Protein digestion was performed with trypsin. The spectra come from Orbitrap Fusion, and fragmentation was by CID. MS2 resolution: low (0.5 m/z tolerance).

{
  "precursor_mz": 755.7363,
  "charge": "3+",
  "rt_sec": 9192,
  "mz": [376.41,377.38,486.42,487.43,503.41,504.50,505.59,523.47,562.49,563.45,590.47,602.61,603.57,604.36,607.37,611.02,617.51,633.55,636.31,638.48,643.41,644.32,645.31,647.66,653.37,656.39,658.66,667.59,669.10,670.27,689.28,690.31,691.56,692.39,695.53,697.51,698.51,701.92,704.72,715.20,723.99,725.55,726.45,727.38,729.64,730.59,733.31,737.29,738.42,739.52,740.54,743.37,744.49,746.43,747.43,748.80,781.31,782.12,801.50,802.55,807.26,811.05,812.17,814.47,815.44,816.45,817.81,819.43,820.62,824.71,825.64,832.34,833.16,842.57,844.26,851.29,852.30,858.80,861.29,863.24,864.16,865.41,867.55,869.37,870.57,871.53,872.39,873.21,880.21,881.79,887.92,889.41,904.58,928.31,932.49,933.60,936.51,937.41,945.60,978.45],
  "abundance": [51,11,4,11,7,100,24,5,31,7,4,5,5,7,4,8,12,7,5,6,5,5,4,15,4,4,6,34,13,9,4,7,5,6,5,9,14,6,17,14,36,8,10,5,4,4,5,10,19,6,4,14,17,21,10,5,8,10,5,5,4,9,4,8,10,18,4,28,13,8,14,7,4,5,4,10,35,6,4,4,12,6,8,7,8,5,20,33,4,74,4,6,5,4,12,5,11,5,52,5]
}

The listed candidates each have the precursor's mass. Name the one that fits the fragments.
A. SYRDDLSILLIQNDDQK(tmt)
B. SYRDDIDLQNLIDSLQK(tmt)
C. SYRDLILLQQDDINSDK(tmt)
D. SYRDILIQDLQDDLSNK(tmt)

B: SYRDDIDLQNLIDSLQK(tmt). Matched b and y ions stand at 9 for A, 19 for B, 10 for C and 8 for D.

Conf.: very strong, 99%
Fragment assignments: 504.50 y(2), 881.79 b(15)++, 945.60 b(16)++, 376.41 y(1), 723.99 b(12)++, 667.59 b(11)++, 819.43 y(5), 505.59 y(2) M+1, 704.72 y(4), 715.20 b(12)-H2O++, 820.62 y(5) M+1, 932.49 y(6), 617.51 y(3), 487.43 y(2)-NH3, 377.38 y(1) M+1, 815.44 y(12)++, 933.60 y(6) M+1